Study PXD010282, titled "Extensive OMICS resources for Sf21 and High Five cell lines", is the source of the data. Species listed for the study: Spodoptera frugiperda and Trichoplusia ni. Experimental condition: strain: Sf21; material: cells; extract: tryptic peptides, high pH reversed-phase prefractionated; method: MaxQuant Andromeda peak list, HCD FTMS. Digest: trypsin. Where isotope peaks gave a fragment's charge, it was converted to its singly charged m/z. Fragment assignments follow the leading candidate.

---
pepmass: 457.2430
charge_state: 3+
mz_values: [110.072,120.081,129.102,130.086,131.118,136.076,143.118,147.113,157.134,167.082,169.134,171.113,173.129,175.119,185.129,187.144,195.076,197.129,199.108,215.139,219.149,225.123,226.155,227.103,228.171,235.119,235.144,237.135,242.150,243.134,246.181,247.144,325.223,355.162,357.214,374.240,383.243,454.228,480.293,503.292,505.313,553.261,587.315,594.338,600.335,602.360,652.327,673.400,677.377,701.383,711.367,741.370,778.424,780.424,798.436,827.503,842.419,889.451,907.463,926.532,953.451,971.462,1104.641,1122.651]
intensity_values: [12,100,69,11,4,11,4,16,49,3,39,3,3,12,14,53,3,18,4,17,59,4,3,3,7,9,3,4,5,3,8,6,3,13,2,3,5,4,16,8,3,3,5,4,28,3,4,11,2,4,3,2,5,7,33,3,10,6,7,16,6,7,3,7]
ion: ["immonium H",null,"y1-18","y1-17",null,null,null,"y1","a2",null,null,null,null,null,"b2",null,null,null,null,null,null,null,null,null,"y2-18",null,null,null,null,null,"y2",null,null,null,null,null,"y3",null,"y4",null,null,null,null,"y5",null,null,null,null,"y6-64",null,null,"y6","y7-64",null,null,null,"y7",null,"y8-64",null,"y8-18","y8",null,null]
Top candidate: ALTLETM(ox)NPHVK
Est. probability: 99%
Chemical formula: C59H100N16O19S; Mass error: +0.0 ppm; Intensity explained: 32%; Bonds covered: 9 of 11; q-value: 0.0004; Stretches of unproven order: A1-L2, T3-L4